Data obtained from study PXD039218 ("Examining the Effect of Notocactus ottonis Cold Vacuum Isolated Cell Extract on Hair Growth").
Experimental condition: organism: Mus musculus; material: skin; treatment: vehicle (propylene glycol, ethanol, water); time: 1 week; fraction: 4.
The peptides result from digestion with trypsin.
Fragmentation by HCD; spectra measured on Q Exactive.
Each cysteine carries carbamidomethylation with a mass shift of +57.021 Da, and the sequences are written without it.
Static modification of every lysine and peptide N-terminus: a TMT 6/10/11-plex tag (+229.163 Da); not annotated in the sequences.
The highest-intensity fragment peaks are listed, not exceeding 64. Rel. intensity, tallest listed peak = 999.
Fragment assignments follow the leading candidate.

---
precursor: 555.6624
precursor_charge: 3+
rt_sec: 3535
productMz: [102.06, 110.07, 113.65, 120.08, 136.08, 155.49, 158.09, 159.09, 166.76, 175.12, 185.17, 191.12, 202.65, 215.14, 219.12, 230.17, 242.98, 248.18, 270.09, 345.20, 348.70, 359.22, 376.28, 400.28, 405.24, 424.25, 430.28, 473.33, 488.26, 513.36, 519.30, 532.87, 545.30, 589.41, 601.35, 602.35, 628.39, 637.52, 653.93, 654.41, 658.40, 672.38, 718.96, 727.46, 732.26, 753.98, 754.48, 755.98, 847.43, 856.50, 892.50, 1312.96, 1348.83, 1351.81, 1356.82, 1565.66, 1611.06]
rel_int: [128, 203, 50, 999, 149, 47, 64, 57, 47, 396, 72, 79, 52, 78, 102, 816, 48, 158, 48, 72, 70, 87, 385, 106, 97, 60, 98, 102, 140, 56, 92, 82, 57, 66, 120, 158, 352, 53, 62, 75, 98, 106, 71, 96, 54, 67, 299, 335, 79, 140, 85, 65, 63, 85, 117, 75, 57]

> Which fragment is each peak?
{"intact tag": 230.17, "y1+": 175.12, "b4+": 628.39, "imm. Y": 136.08, "b6+": 856.50, "imm. E": 102.06, "b2+": 400.28, "y6++": 405.24, "b5+": 727.46, "y8++": 519.30, "y5++": 348.70, "y1-NH3+": 158.09, "b3+": 513.36}

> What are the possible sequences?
{"LGLDVEITTYRR": 0.99}